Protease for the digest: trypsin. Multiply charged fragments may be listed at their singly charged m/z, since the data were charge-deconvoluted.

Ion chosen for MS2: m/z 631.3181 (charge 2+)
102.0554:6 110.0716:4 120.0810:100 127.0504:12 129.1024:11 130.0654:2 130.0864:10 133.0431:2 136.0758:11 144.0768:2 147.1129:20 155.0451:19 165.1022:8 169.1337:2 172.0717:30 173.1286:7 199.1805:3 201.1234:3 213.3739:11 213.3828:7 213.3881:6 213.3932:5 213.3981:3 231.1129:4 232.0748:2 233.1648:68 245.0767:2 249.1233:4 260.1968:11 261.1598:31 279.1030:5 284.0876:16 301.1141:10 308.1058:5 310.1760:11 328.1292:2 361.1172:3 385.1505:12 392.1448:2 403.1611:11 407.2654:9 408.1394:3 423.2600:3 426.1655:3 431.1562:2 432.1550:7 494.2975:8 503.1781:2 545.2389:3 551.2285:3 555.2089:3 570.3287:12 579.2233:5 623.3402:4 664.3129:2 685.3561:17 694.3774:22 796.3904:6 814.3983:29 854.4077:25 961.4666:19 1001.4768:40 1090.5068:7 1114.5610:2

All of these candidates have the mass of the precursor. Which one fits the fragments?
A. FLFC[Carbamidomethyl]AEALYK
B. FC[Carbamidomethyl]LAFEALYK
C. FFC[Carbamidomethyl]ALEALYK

Answer: A
b and y ions with a match: 10 for A, 7 for B and 6 for C.

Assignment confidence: 0.99
Explained peaks: 102.06 [immonium E] | 120.08 [immonium F] | 129.10 [y1-H2O] | 130.09 [y1-NH3] | 133.04 [immonium C(cam)] | 136.08 [immonium Y] | 147.11 [y1] | 232.07 [int(C[Carbamidomethyl]A)] | 233.16 [a2] | 261.16 [b2] | 308.11 [int(FC[Carbamidomethyl])] | 310.18 [y2] | 361.12 [int(C[Carbamidomethyl]AE)] | 423.26 [y3] | 432.16 [int(C[Carbamidomethyl]AEA)] | 494.30 [y4] | 623.34 [y5] | 694.38 [y6] | 854.41 [y7] | 1001.48 [y8] | 1114.56 [y9]